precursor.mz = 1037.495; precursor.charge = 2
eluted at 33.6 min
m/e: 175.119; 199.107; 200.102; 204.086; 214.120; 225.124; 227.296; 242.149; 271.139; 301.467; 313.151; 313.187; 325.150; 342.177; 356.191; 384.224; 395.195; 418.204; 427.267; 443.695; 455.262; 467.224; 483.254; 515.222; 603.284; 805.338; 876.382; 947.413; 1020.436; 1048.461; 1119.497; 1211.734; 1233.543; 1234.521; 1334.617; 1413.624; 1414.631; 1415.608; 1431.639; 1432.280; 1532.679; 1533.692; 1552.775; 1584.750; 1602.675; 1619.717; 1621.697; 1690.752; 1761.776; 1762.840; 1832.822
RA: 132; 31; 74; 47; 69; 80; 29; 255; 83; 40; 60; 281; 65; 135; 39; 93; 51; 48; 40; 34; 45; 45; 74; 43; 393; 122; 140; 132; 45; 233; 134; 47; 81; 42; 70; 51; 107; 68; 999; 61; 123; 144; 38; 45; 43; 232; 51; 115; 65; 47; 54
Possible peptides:
1. IQAAASTPTNATAASDANAGDR (confident, 99%)
Mods: none | Elemental formula: C82H136N28O35 | Monoisotopic mass: 2072.9723 Da | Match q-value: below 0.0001 | From protein: Glycogen synthase kinase-3 beta (GSK3B, A0A6J2CHD9) | Residues whose order the peaks leave open: I1-Q2, P8-T9, S15-D16, A17-N18, A19-D21
Peak assignments:
y(1): 175.119
internal TP: 199.107
internal QA: 200.102
internal AAA: 214.120
b(2)-NH3: 225.124
b(2): 242.149
internal QAA: 271.139
internal PTN: 313.151
b(3): 313.187
internal QAAA: 342.177
b(4): 384.224
y(4): 418.204
a(5): 427.267
b(5): 455.262
y(5)-NH3: 515.222
y(6): 603.284
y(8): 805.338
y(9): 876.382
y(10): 947.413
y(11): 1048.461
y(12): 1119.497
y(13): 1233.543
y(15)-H2O: 1413.624
y(15)-NH3: 1414.631
y(15): 1431.639
y(16): 1532.679
y(16) isotope: 1533.692
y(17)-NH3: 1602.675
y(17): 1619.717
y(18): 1690.752
y(19): 1761.776
y(20): 1832.822

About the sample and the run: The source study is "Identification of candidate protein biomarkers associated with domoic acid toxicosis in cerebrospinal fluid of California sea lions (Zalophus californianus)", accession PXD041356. Species sampled: Zalophus californianus. Proteomics of cerebrospinal fluid from stranded California sea lions to find candidate biomarkers of domoic acid toxicosis. Animals were grouped as acute toxicosis (n=8), chronic toxicosis (n=19) or no toxicosis (n=13), with 40 post-mortem CSF samples analysed label-free. The sample: material: cerebrospinal fluid; setting: stranded animals in rehabilitation, collected post-mortem. Digestion enzyme: trypsin. Measurements were performed with Orbitrap Fusion Lumos as the instrument.